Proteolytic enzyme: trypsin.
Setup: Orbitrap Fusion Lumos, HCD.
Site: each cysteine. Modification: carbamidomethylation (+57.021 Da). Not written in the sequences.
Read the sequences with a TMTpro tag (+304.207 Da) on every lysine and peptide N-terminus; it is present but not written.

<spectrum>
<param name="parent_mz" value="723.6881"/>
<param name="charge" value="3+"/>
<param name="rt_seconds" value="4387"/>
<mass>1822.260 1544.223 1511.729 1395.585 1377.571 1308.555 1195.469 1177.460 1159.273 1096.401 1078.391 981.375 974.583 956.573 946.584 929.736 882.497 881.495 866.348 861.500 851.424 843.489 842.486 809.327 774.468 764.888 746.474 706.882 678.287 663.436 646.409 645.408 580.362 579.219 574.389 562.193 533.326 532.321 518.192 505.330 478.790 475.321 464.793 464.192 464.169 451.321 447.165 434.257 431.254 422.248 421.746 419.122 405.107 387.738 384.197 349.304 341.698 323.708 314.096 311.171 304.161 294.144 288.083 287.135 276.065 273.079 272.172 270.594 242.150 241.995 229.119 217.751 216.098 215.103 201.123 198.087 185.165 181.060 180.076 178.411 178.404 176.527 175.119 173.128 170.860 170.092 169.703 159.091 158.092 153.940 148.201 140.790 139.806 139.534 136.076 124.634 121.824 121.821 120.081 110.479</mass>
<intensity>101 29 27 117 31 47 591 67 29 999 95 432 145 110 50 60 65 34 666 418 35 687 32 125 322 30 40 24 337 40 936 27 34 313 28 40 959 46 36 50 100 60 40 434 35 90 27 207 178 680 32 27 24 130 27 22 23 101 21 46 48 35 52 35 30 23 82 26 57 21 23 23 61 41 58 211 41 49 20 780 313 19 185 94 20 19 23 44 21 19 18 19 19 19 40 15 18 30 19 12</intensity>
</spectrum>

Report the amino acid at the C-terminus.
Arginine, i.e. R.

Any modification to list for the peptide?
Modifications to report: none.

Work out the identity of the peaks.
1096.401	y9
533.326	b2
646.409	b3
843.489	b5-H2O
866.348	y7
1195.469	y10
464.192	y3
981.375	y8
861.500	b5
678.287	y5
774.468	b4
579.219	y4
198.087	int. QS-H2O
434.257	b1
175.119	y1
974.583	b6
809.327	y6
1395.585	y12
956.573	b6-H2O
1078.391	y9-H2O
173.128	int. SL-CO
1177.460	y10-H2O
216.098	int. QS
201.123	int. SL
242.150	int. LQ
288.083	int. DDG
505.330	a2
946.584	a6
304.161	y2
1308.555	y11
215.103	int. VD
746.474	a4
562.193	y4-NH3
287.135	y2-NH3
1377.571	y12-H2O
276.065	int. DC
419.122	int. DDGM
447.165	y3-NH3
405.107	int. DCE
158.092	y1-NH3

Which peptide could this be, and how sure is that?
EVLQSLVDDGMVDCER, very strong

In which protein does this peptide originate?
Meiotic nuclear division protein 1 homolog (MND1, Q9BWT6), residues 49 to 64.

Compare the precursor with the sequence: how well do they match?
theoretical_mz=723.6877; error=+0.5 ppm.

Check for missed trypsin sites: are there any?
No.

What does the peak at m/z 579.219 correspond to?
The signal at m/z 579.219 is annotated y4: the last 4 residues (DCER), charge 1+.